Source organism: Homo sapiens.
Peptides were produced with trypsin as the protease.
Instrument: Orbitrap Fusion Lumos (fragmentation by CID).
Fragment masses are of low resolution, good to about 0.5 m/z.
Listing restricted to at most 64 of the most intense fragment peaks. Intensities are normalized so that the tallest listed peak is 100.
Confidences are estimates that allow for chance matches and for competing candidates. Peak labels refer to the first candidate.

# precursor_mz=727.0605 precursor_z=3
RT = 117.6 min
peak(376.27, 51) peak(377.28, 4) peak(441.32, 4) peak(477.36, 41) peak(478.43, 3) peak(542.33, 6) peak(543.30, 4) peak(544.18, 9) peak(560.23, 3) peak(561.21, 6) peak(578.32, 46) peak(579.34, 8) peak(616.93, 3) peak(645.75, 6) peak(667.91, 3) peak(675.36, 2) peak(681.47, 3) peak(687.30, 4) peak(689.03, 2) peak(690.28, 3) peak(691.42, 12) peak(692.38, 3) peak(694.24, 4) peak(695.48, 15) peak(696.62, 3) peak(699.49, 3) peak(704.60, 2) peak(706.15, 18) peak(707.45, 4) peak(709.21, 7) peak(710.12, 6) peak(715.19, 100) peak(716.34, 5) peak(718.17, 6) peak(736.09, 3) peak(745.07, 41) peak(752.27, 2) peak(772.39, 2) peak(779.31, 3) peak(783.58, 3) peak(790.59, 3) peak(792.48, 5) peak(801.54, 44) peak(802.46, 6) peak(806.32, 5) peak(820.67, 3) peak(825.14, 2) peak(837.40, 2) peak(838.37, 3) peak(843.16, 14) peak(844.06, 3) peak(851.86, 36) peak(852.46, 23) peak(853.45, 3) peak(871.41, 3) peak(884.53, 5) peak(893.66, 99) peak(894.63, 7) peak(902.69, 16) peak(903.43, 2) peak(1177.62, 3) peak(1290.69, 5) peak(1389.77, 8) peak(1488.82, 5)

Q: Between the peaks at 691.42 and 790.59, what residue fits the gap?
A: Gap of 99.17 observed, consistent with residue mass 99.07 for valine (V).

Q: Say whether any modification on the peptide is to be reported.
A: Yes - a TMT 6/10/11-plex tag on K17.

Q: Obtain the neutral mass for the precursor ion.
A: 2178.160 Da; that is (m/z − 1.00728) times 3.

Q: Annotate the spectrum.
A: 376.27: y1 | 377.28: y1 13C | 477.36: y2 | 478.43: y2 13C | 578.32: y3 or b5 | 691.42: y4 | 692.38: y4 13C | 695.48: b12^2 | 707.45: b6 | 745.07: b13^2 | 790.59: y5 | 801.54: y12^2 or b14^2 | 806.32: b7 | 843.16: b15-H2O^2 | 851.86: b15^2 | 893.66: b16-H2O^2 | 902.69: b16^2 | 1177.62: b10 | 1290.69: b11 | 1389.77: b12 | 1488.82: b13

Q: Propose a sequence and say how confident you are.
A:
* YEDGIEVNQEIVVITTK[+229.1629] (0.99)